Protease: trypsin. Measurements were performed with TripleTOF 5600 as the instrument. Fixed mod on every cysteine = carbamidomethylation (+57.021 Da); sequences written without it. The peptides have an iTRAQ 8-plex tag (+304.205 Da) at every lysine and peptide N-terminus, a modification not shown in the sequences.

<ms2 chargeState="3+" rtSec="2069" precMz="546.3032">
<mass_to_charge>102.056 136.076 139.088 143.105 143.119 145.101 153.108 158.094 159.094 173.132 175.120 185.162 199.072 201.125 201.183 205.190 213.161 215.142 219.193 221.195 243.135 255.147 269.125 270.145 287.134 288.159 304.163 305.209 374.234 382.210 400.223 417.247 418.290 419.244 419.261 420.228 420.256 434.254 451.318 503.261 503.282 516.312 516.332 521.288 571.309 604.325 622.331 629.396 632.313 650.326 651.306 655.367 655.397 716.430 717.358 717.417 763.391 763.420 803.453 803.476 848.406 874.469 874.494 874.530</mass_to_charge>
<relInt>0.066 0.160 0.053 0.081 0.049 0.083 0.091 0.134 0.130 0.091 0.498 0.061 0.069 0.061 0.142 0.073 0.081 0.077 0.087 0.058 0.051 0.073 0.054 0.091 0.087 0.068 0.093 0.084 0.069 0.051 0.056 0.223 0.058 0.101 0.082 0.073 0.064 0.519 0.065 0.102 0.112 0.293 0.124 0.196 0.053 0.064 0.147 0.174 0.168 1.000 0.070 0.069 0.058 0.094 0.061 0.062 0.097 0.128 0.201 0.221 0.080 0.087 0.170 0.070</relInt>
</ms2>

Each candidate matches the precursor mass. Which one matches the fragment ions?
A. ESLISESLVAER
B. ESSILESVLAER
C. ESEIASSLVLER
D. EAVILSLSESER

Answer: C

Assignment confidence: 99%
Fragment matches:
650.326 → b3
434.254 → b1
175.120 → y1
516.312 → y4
417.247 → y3
803.453 → y7
521.288 → b2
629.396 → y5
874.494 → y8
632.313 → b3-H2O
622.331 → a3
158.094 → y1-NH3
763.420 → b4
503.282 → b2-H2O
716.430 → y6
304.163 → y2
287.134 → y2-NH3
213.161 → internal-LV
102.056 → imm. E
201.125 → internal-SL
400.223 → y3-NH3
243.135 → internal-EI